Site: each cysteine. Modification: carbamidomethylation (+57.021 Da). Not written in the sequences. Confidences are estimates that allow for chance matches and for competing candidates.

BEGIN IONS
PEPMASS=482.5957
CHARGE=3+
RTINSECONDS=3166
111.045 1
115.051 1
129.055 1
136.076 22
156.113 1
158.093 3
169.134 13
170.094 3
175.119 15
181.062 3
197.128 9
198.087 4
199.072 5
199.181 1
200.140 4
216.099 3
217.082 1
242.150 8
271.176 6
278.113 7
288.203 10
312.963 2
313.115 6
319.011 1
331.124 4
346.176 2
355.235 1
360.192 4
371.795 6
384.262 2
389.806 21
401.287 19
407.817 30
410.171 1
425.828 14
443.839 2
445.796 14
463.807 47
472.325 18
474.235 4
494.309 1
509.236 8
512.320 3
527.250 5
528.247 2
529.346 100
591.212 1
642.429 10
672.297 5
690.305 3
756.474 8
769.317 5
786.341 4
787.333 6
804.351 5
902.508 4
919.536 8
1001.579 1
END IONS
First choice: GGTDPVYNIGALLR, very strong, 99%
Modified residues: none
Molecular formula: C64H104N18O20
Calculated monoisotopic mass: 1444.7674 Da
Precursor mass error: -1.5 ppm
Share of listed intensity explained: 67%
Organism: Homo sapiens
Observed mass: 1444.765 Da
Stretches of unproven order: P5-V6
Peak annotations: b2 at 115.051 | immonium Y at 136.076 | y1-NH3 at 158.093 | internal PV-CO at 169.134 | y1 at 175.119 | internal PV at 197.128 | b3-H2O at 198.087 | internal TD-H2O at 199.072 | b3 at 216.099 | internal TD at 217.082 | internal IGA at 242.150 | y2-NH3 at 271.176 | internal YN at 278.113 | y2 at 288.203 | b4-H2O at 313.115 | b4 at 331.124 | internal IGAL at 355.235 | internal PVY at 360.192 | y3-NH3 at 384.262 | y3 at 401.287 | b5-H2O at 410.171 | y4 at 472.325 | internal PVYN at 474.235 | b6-H2O at 509.236 | y5-NH3 at 512.320 | b6 at 527.250 | y5 at 529.346 | y6 at 642.429 | b7-H2O at 672.297 | b7 at 690.305 | y7 at 756.474 | b8-H2O at 786.341 | b8-NH3 at 787.333 | b8 at 804.351 | y8-NH3 at 902.508 | y8 at 919.536 | y9-NH3 at 1001.579

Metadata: The material is from Homo sapiens. The protease here was trypsin. The technique used to fragment the peptides was HCD.